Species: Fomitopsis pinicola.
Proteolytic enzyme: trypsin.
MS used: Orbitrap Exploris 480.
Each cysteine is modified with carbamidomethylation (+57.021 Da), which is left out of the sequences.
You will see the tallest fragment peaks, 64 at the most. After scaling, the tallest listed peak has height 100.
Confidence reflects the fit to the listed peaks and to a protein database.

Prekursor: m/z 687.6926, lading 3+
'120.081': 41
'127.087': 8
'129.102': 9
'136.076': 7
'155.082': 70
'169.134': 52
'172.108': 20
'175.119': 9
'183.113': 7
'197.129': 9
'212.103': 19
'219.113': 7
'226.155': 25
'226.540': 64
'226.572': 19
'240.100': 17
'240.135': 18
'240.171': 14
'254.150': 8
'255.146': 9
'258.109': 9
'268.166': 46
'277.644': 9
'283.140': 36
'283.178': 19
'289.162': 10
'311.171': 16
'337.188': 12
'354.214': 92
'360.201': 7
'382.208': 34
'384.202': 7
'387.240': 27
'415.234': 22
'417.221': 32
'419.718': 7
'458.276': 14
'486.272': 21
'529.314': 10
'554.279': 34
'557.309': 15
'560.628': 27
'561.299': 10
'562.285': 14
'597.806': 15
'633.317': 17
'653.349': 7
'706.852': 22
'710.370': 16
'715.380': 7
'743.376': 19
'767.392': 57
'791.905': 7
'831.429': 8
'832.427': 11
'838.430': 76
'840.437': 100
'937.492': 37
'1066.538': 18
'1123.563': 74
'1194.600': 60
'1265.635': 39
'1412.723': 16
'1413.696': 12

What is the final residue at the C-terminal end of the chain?
Arginine, R.

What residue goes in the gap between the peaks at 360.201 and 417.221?
The two peaks differ by 57.020; this matches glycine (G), residue mass 57.021.

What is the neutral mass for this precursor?
A neutral mass of 2060.056 Da follows from (m/z − 1.00728) × 3.

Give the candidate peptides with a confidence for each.
AGGPVPGLFAAGEVAGGVHGANR [99%]

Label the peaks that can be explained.
120.081 is Imm-F; 127.087 is internal-GP-CO; 155.082 is internal-GP; 169.134 is internal-PV-CO; 175.119 is y1; 197.129 is internal-PV; 212.103 is internal-GGP; 219.113 is internal-FA; 240.100 is internal-AGE-H2O; 254.150 is internal-GPV; 255.146 is a4; 258.109 is internal-AGE; 268.166 is internal-PGL; 277.644 is y5++; 283.140 is b4; 289.162 is y2; 311.171 is internal-GGPV; 354.214 is a5; 360.201 is y3; 382.208 is b5; 384.202 is y8++; 415.234 is internal-PGLF; 417.221 is y4; 419.718 is y9++; 486.272 is internal-PGLFA; 554.279 is y5; 557.309 is internal-PGLFAA; 562.285 is y12++; 597.806 is y13++; 633.317 is y14++; 653.349 is y6; 706.852 is y15++; 710.370 is y7; 767.392 is y8; 791.905 is y17++; 831.429 is y18-H2O++; 838.430 is y9; 840.437 is y18++; 937.492 is y10; 1066.538 is y11; 1123.563 is y12; 1194.600 is y13; 1265.635 is y14

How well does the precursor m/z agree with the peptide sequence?
Error in ppm: +0.4 (calculated m/z 687.6923).

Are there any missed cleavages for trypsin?
None.

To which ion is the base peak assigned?
The identity of the m/z 840.437 peak is y18++: the last 18 residues (PGLFAAGEVAGGVHGANR), charge 2+.

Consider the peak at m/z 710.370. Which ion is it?
m/z 710.370: y7, the last 7 residues (GVHGANR), charge 1+.